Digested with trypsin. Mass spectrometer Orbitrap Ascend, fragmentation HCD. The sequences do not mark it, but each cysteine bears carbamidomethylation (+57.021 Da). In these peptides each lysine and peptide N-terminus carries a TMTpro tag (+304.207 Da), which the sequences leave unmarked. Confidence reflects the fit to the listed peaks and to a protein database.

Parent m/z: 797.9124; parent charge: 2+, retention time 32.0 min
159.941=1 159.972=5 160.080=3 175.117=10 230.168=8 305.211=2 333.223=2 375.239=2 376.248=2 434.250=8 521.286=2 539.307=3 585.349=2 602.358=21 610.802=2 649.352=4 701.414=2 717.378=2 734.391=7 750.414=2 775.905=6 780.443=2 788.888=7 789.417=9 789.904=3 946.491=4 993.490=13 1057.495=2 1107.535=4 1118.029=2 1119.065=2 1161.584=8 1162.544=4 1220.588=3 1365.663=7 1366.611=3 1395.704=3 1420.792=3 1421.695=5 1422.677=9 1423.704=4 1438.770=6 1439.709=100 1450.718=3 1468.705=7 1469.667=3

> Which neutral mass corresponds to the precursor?
M = (m/z − 1.00728) × 2 = 1593.810 Da.

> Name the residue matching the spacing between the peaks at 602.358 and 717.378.
The gap comes to 115.020. The residue that fits is aspartate (D), residue mass 115.027.

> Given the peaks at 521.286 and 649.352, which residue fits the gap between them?
They sit 128.066 apart, and that matches glutamine (Q) (residue mass 128.059).

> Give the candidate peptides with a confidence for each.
{"ESQTQDNITVR": "99%"}

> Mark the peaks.
* 175.12 = y1
* 305.21 = intact tag
* 375.24 = y3
* 434.25 = b1
* 521.29 = b2
* 602.36 = y5
* 649.35 = b3
* 717.38 = y6
* 789.42 = precursor-17(2+)
* 946.49 = y8
* 993.49 = b6
* 1107.54 = b7
* 1161.58 = y10
* 1220.59 = b8